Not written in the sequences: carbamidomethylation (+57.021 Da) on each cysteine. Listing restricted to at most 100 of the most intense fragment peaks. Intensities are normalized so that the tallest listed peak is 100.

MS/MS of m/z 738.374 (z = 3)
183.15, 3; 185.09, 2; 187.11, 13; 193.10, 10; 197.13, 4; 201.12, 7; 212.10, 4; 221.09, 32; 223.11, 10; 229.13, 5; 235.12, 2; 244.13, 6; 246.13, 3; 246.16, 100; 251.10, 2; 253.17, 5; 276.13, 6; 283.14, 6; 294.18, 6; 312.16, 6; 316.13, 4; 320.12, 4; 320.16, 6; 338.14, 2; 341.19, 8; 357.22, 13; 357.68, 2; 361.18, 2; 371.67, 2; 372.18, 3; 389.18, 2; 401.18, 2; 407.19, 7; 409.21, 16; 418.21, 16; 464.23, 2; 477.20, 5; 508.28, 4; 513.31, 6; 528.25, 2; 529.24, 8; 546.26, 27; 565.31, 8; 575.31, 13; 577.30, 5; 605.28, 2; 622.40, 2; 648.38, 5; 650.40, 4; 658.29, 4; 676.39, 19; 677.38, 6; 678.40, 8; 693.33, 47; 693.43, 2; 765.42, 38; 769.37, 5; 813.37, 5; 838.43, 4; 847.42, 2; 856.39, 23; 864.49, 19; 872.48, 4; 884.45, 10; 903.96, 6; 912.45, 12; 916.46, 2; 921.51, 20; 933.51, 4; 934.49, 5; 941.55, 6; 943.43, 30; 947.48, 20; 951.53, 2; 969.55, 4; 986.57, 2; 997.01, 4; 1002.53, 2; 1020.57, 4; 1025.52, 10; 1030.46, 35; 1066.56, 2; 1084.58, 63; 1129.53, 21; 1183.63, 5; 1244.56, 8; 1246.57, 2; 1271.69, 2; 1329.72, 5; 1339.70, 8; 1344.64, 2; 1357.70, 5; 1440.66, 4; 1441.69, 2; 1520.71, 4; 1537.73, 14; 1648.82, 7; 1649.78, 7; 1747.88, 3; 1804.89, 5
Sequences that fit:
1. YGVSLRPPVDVSSYFQGDAR (prob. 99%)
Modified residues: none | Elemental formula: C99H149N27O31 | Monoisotopic mass: 2212.0913 Da | Bond coverage: 17 of 19 | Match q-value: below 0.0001 | Protein match: EF-hand domain-containing protein (LMXM_08_1120, E9AMI2) | Location: 404-423 | Order not fixed by the main ion series: P8-V9, A19-R20
Ions assigned:
187.11: int VS
193.10: a2
197.13: int PV
201.12: int SL
221.09: b2
223.11: int SY-CO
229.13: y2-NH3
244.13: int GVS
246.16: y2
251.10: int SY
276.13: int FQ
294.18: int PPV
312.16: int PVD
320.16: b3
357.22: int SLR
361.18: y3
389.18: b4-H2O
401.18: y4-NH3
407.19: b4
409.21: int PPVD
418.21: y4
508.28: int PPVDV
528.25: y5-H2O
529.24: y5-NH3
546.26: y5
648.38: a6
676.39: b6
693.33: y6
769.37: y14^2
847.42: y15^2
856.39: y7
903.96: y16^2
941.55: a9
943.43: y8
947.48: y17^2
969.55: b9
997.01: y18^2
1025.52: y19^2
1030.46: y9
1066.56: b10-H2O
1084.58: b10
1129.53: y10
1244.56: y11
1329.72: a13
1339.70: b13-H2O
1357.70: b13
1440.66: y13
1520.71: y14-NH3
1537.73: y14

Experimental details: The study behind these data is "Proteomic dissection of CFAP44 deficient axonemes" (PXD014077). The sample analysed here came from Leishmania mexicana MHOM/GT/2001/U1103. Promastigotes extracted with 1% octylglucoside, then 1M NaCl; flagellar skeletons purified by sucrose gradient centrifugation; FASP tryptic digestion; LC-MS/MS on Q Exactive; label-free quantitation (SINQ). Proteins were proteolysed with trypsin. For these measurements the instrument was Q Exactive and fragmentation was done by HCD.